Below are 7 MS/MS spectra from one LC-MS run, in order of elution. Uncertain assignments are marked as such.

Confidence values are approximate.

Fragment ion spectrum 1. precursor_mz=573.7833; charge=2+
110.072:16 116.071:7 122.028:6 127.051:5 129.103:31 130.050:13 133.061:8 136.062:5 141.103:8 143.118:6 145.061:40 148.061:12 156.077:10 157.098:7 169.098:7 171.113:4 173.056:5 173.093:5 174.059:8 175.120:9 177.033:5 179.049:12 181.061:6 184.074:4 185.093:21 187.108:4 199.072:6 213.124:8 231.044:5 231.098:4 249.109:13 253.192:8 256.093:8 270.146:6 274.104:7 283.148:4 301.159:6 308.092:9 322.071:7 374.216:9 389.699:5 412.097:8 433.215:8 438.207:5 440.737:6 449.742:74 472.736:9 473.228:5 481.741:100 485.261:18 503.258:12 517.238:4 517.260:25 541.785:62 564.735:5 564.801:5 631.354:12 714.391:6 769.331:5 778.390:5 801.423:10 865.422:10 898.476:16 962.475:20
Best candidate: unidentified

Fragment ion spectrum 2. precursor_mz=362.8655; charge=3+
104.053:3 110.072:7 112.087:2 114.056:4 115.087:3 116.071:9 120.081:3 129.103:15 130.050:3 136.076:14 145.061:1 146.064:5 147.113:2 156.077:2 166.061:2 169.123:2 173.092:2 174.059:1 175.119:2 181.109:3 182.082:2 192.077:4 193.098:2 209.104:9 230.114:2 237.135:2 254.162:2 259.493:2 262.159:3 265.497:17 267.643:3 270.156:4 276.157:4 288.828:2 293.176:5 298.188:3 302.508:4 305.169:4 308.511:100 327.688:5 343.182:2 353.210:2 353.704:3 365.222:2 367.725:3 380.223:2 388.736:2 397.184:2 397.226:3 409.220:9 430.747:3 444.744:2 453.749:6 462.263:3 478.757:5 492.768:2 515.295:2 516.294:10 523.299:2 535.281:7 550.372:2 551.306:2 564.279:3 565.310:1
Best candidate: (ac)-ARPRPREY
P(correct): 0.70
Lower-ranked matches: none of these - 0.30
Fragment ions:
mz,ion
112.087,imm. R-NH3
114.056,b1
136.076,imm. Y
182.082,y1
262.159,b4^2
270.156,b2
380.223,b6-NH3^2
388.736,b6^2
409.220,y6^2
444.744,b7-NH3^2
478.757,y7-NH3^2
564.279,y4

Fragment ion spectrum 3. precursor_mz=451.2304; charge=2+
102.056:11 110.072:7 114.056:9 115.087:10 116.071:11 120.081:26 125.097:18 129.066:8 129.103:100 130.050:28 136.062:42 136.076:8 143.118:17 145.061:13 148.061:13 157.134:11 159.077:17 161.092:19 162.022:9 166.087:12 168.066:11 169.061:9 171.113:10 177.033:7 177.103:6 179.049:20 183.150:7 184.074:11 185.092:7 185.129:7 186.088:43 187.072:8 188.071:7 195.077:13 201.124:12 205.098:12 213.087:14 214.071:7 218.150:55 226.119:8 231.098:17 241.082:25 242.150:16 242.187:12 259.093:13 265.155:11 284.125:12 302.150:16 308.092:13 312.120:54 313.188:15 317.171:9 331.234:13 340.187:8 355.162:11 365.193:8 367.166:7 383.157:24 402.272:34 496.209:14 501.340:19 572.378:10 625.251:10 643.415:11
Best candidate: none found

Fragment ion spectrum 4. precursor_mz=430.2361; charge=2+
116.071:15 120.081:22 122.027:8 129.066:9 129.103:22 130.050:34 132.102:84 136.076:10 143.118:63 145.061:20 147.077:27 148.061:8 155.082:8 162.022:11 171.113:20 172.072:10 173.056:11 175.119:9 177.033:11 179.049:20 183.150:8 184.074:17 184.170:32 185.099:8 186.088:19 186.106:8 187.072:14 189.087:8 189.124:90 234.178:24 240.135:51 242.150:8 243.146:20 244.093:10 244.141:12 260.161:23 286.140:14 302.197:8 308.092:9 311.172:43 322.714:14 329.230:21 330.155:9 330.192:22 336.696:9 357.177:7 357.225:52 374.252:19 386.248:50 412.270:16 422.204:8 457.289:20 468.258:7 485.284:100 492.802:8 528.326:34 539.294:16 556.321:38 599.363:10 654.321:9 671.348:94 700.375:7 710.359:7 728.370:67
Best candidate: RSIQADGL
P(correct): 0.90
Lower-ranked matches: none in contention
Fragment ions:
mz,ion
132.102,y1
145.061,int(DG-CO)
171.113,y2-H2O
173.056,int(DG)
187.072,int(AD)
189.124,y2
242.150,int(IQ)
243.146,b4^2
244.093,int(ADG)
244.141,b2
286.140,y3-H2O
329.230,a3
357.177,y4-H2O
357.225,b3
457.289,a4
468.258,b4-NH3
485.284,b4
528.326,a5
539.294,b5-NH3
556.321,b5
654.321,b6-NH3
671.348,b6
700.375,a7
710.359,b7-H2O
728.370,b7

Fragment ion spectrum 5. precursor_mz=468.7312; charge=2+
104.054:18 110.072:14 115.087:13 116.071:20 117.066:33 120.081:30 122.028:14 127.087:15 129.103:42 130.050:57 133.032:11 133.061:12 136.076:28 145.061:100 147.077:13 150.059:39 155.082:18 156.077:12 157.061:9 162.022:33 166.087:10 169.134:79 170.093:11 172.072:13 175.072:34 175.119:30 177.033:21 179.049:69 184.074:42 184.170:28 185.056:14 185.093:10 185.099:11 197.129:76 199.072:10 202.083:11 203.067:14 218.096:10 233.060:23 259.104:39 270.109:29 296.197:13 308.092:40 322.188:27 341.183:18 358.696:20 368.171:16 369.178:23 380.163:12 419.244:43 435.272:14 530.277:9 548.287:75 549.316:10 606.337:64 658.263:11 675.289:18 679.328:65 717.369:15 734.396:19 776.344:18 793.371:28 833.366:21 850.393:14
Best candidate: DSQGNLFR
P(correct): 0.98
Lower-ranked matches: none in contention
Fragment ions:
mz,ion
120.081,imm. F
175.072,a2
175.119,y1
185.056,b2-H2O
203.067,b2
322.188,y2
435.272,y3
549.316,y4
606.337,y5
717.369,y6-NH3
734.396,y6

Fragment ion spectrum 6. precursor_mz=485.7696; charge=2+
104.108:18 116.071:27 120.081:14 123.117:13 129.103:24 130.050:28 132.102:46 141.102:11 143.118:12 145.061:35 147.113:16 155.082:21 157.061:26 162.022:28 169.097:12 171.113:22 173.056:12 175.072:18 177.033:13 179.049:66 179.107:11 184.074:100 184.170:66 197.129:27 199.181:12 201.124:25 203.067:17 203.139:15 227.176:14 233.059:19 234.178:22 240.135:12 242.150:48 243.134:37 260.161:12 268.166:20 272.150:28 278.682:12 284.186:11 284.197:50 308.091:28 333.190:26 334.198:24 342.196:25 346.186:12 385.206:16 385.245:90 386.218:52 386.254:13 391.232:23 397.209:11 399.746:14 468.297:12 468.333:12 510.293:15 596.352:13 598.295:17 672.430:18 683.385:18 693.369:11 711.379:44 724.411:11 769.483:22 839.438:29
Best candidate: DGPTRALQI
P(correct): 0.85
Lower-ranked matches: none of these - 0.15
Fragment ions:
mz,ion
132.102,y1
145.061,a2
173.056,b2
242.150,y2-H2O
243.134,y2-NH3
260.161,y2
391.232,y7-NH3^2
399.746,y7^2
598.295,b6
683.385,a7
693.369,b7-H2O
711.379,b7
839.438,b8

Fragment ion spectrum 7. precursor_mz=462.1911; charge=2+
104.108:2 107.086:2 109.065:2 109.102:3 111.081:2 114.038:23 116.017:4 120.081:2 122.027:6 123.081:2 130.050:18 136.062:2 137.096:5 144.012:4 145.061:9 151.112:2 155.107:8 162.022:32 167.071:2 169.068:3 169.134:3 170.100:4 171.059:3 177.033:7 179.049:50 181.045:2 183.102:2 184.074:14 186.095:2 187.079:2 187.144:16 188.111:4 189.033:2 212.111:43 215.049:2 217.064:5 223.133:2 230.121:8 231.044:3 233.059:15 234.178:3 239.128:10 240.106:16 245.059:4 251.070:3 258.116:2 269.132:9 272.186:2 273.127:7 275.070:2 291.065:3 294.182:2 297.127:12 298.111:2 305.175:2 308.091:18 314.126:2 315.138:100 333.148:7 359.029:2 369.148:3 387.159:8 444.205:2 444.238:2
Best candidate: no confident match

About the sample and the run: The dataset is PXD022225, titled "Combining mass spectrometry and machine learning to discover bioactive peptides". Biological source: Mus musculus. Recorded for this sample: material: liver; strain: C57BL/KS; genotype: Lepr db/+; health: lean control; time: age 15 weeks. No digest: the peptides were measured without adding a protease. Fragment ions were generated by HCD.